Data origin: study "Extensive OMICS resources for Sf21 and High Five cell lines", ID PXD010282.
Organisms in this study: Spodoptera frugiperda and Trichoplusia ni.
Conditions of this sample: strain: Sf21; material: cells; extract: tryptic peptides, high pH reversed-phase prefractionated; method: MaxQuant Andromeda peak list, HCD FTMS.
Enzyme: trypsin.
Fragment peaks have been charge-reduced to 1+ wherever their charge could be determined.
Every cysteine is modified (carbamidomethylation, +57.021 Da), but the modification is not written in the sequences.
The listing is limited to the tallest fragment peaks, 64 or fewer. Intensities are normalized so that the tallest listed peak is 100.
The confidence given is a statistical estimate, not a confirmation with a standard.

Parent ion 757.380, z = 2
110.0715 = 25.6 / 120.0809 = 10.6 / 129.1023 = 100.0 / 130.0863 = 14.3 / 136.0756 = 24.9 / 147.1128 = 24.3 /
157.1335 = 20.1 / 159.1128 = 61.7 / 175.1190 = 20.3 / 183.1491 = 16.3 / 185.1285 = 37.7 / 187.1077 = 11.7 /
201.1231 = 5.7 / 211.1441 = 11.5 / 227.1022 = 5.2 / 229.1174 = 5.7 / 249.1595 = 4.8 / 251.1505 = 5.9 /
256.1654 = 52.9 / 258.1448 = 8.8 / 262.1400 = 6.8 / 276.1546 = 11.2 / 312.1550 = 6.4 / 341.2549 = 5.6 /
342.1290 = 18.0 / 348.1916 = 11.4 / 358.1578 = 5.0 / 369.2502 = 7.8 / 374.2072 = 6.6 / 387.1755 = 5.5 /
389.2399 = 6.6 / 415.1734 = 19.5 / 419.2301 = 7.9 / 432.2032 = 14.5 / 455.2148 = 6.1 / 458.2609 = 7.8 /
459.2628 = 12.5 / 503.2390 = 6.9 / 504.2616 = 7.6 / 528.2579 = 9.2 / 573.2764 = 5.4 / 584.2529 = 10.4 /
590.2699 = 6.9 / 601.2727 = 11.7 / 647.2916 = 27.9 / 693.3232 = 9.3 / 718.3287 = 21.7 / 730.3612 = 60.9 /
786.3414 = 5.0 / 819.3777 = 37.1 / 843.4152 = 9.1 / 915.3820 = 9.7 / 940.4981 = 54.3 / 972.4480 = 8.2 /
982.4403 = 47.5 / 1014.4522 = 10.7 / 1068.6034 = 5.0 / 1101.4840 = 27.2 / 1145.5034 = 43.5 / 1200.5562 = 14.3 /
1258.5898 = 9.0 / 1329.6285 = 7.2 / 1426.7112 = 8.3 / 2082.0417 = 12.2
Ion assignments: y1 = 175.1190 | y3 = 432.2032 | y4 = 503.2390 | y5 = 590.2699 | y6 = 647.2916 | y7 = 718.3287 | y8 = 819.3777 | y9 = 982.4403 | y10 = 1145.5034 | y11 = 1258.5898 | y12 = 1329.6285 | b2 = 185.1285 | b3 = 256.1654 | b4 = 369.2502 | y3-NH3 = 415.1734 | a2 = 157.1335 | a4 = 341.2549 | internal ALY = 348.1916 | Imm-Y = 136.0756
What it could be:
- ALALYYTAGSAPCR | secure
PTMs: only the fixed ones
Formula: C67H104N18O20S
Explained intensity: 38%
Observed mass: 1512.745 Da